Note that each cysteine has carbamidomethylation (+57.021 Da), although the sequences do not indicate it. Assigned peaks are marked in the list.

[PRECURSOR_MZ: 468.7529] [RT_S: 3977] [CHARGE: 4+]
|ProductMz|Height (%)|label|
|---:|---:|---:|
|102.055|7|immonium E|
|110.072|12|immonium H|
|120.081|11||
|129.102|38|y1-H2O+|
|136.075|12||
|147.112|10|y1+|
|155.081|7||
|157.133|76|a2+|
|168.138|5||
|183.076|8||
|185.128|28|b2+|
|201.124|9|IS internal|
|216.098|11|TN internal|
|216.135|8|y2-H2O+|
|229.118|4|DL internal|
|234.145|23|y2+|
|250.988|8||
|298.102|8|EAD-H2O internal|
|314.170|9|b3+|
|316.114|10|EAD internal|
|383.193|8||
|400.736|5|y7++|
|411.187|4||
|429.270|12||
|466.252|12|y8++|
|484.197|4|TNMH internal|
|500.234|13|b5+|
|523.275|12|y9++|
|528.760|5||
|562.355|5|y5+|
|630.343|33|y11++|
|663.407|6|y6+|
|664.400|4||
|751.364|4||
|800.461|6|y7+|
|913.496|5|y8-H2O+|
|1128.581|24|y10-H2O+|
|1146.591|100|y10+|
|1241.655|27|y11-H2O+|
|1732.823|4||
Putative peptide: ALEADLLTNMHTSKISK (confidence 99%)
Mods: none
Formula: C80H138N22O27S
Bond coverage: 12 of 16
Protein: Neurotensin/neuromedin N (Nts, Q9D3P9)
Position in protein: 31-47
Measured neutral mass: 1870.982 Da

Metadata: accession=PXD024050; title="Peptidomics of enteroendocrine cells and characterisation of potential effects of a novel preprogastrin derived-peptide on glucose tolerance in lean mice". Sample: Mus musculus. No enzymatic digestion preceded the measurement of these peptides. Acquired on Q Exactive.